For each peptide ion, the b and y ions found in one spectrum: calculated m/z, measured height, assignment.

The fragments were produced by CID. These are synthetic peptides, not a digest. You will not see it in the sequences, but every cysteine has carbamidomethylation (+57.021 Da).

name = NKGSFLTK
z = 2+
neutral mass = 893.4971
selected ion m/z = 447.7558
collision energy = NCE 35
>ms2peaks
147.113 <3> y1, 243.145 <10> b2, 248.160 <4> y2, 298.176 <1> y5^2, 300.167 <3> b3, 324.179 <1> b6^2
361.245 <2> y3, 374.703 <1> b7^2, 387.199 <3> b4, 390.734 <17> y7^2, 508.313 <4> y4, 534.267 <1> b5
595.345 <7> y5, 647.351 <4> b6, 652.366 <100> y6, 748.399 <6> b7, 780.461 <1> y7
$$$$

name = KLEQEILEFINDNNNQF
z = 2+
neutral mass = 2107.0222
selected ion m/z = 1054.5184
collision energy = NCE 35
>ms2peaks
294.145 <1> y2, 371.229 <2> b3, 408.188 <2> y3, 492.274 <1> b8^2, 499.287 <2> b4, 522.231 <2> y4
622.350 <1> b10^2, 628.330 <3> b5, 636.274 <5> y5, 679.372 <1> b11^2, 741.414 <26> b6, 751.301 <5> y6
850.928 <3> b14^2, 854.498 <43> b7, 865.344 <54> y7, 971.979 <29> b16^2, 978.428 <35> y8, 983.541 <94> b8
1125.496 <57> y9, 1130.609 <51> b9, 1243.693 <100> b10, 1254.539 <25> y10, 1357.736 <15> b11, 1367.623 <22> y11
1472.763 <9> b12, 1480.707 <4> y12, 1586.806 <4> b13, 1609.749 <1> y13, 1700.849 <4> b14, 1737.808 <3> y14
1814.892 <3> b15, 1866.850 <1> y15, 1942.950 <1> b16
$$$$

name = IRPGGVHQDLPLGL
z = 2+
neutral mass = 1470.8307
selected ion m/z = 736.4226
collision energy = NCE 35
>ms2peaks
270.192 <8> b2, 302.207 <2> y3, 359.211 <1> b7^2, 367.245 <1> b3, 399.260 <44> y4, 423.241 <2> b8^2
424.267 <1> b4, 480.754 <10> b9^2, 481.288 <7> b5, 496.282 <1> y9^2, 512.344 <16> y5, 524.793 <1> y10^2
537.296 <21> b10^2, 553.304 <1> y11^2, 580.357 <7> b6, 585.823 <39> b11^2, 601.830 <1> y12^2, 627.371 <2> y6
642.365 <36> b12^2, 670.875 <60> b13^2, 679.881 <9> y13^2, 717.415 <15> b7, 755.430 <2> y7, 845.474 <10> b8
892.489 <7> y8, 960.501 <29> b9, 991.557 <1> y9, 1048.579 <1> y10, 1073.585 <100> b10, 1105.600 <1> y11
1170.638 <1> b11, 1202.653 <24> y12, 1283.722 <1> b12, 1340.743 <1> b13, 1358.754 <1> y13
$$$$

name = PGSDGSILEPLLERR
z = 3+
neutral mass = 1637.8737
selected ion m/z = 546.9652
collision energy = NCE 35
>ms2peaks
155.081 <1> b2, 166.114 <5> y2^2, 175.119 <1> y1, 242.114 <3> b3, 287.177 <1> y4^2, 331.220 <3> y2
343.719 <1> y5^2, 357.140 <12> b4, 392.245 <26> y6^2, 414.162 <1> b5, 456.767 <2> y7^2, 460.263 <1> y3
501.194 <1> b6, 513.309 <9> y8^2, 569.851 <4> y9^2, 573.347 <1> y4, 613.367 <10> y10^2, 614.278 <4> b7
641.878 <69> y11^2, 686.431 <1> y5, 699.391 <18> y12^2, 727.362 <1> b8, 732.888 <4> b14^2, 742.907 <62> y13^2
771.418 <100> y14^2, 783.484 <3> y6, 856.405 <4> b9, 912.526 <1> y7, 953.457 <1> b10, 1025.610 <1> y8
1066.542 <1> b11, 1179.626 <1> b12, 1225.726 <1> y10, 1308.668 <2> b13
$$$$

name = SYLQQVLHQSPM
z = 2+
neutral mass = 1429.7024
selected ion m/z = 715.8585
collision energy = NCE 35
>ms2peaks
247.111 <31> y2, 251.103 <2> b2, 334.143 <2> y3, 364.187 <2> b3, 406.210 <1> y7^2, 462.202 <2> y4
470.239 <1> y8^2, 485.261 <1> b8^2, 492.245 <2> b4, 534.269 <2> y9^2, 549.291 <1> b9^2, 590.811 <7> y10^2
592.807 <8> b10^2, 599.261 <14> y5, 620.304 <3> b5, 641.333 <9> b11^2, 672.342 <1> y11^2, 719.372 <1> b6
811.413 <5> y7, 832.456 <10> b7, 939.472 <4> y8, 969.515 <7> b8, 1067.530 <2> y9, 1097.574 <6> b9
1180.614 <1> y10, 1184.606 <100> b10, 1281.659 <1> b11
$$$$

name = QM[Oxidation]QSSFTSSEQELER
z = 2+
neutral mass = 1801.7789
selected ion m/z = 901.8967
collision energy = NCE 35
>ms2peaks
276.101 <2> b2, 304.162 <7> y2, 404.160 <2> b3, 417.246 <14> y3, 445.714 <1> y7^2, 489.230 <1> y8^2
491.192 <3> b4, 539.754 <1> y9^2, 546.288 <20> y4, 578.224 <3> b5, 613.288 <1> y10^2, 674.347 <27> y5
700.320 <2> y12^2, 725.292 <5> b6, 764.350 <6> y13^2, 803.389 <24> y6, 826.340 <7> b7, 837.867 <6> y14^2
890.421 <45> y7, 913.372 <2> b8, 977.453 <82> y8, 1000.404 <1> b9, 1078.501 <100> y9, 1129.447 <4> b10
1225.570 <47> y10, 1257.505 <2> b11, 1312.602 <31> y11, 1386.548 <3> b12, 1399.634 <21> y12, 1499.632 <4> b13
1527.692 <16> y13, 1628.674 <5> b14, 1674.728 <1> y14
$$$$

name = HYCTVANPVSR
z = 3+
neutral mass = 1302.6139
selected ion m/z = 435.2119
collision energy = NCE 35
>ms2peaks
175.119 <1> y1, 181.113 <1> y3^2, 229.640 <17> y4^2, 231.084 <1> b3^2, 262.151 <2> y2, 286.661 <12> y5^2
301.130 <1> b2, 322.180 <10> y6^2, 331.142 <1> b5^2, 361.219 <3> y3, 371.714 <1> y7^2, 423.682 <100> b7^2
458.272 <26> y4, 461.160 <1> b3, 472.208 <1> b8^2, 502.253 <1> y9^2, 521.742 <1> b9^2, 562.208 <1> b4
565.258 <1> b10^2, 572.315 <6> y5, 643.352 <8> y6, 661.276 <1> b5, 732.313 <1> b6, 742.421 <1> y7
846.356 <1> b7, 1042.477 <1> b9
$$$$